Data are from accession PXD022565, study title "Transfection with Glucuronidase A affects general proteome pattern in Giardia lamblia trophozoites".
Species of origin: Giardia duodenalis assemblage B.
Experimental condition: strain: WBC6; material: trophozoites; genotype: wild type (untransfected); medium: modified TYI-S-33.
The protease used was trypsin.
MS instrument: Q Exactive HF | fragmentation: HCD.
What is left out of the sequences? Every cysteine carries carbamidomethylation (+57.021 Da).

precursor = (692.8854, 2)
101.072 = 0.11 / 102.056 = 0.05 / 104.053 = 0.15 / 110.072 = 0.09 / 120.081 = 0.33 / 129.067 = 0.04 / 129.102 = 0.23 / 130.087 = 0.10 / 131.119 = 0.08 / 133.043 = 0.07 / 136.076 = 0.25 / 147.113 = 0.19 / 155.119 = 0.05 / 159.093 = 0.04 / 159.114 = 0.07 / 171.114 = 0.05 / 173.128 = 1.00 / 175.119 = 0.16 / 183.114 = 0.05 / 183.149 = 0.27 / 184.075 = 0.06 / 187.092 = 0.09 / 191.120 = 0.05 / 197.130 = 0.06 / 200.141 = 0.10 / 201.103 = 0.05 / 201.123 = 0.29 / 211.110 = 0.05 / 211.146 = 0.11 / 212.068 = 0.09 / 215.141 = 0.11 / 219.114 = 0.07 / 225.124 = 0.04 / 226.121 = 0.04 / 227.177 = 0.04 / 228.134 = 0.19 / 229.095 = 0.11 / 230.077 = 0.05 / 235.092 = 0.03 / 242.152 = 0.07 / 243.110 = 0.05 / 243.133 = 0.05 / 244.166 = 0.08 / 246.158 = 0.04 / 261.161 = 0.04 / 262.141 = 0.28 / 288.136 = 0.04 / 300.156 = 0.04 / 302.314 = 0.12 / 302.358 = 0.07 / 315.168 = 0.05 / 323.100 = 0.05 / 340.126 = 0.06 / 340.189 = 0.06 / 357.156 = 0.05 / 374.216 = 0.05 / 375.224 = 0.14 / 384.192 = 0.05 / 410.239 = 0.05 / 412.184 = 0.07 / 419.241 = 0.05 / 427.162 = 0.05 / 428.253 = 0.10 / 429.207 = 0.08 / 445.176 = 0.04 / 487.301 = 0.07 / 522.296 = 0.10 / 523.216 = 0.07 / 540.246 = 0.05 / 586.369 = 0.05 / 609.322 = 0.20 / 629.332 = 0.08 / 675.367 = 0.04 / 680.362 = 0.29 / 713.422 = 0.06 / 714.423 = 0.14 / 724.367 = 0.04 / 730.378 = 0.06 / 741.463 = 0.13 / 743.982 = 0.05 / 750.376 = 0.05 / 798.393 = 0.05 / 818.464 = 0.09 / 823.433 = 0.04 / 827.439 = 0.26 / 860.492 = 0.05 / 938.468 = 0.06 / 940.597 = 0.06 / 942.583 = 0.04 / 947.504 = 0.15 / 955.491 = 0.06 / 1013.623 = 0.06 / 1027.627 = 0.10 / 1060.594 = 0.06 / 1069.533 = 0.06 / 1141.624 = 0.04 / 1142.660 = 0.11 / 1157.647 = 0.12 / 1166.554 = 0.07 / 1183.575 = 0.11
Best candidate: NDQSLIQVLQAR (confidence 0.90)
Mods: none | Calculated monoisotopic mass: 1383.7470 Da | Precursor mass error: +6.7 ppm | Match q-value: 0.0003 | Protein: Ankyrin repeat protein (QR46_1705, A0A132NW18) | Organism: Giardia duodenalis | Observed mass: 1383.756 Da
Annotated peaks:
  175.119 y1
  246.158 y2
  374.216 y3
  487.301 y4
  586.369 y5
  714.423 y6
  940.597 y8
  1027.627 y9
  230.077 b2
  445.176 b4
  212.068 b2-H2O
  340.126 b3-H2O
  427.162 b4-H2O
  540.246 b5-H2O
  101.072 imm Q
Another precursor seems to contribute: SLNNQFASFIDK, charge 2, m/z 692.35; its peaks: y1 147.113, b2 201.123, y2 262.141, b3 315.168, y3 375.224, y4 522.296, y5 609.322, y6 680.362, y8 955.491, y9 1069.533, y10 1183.575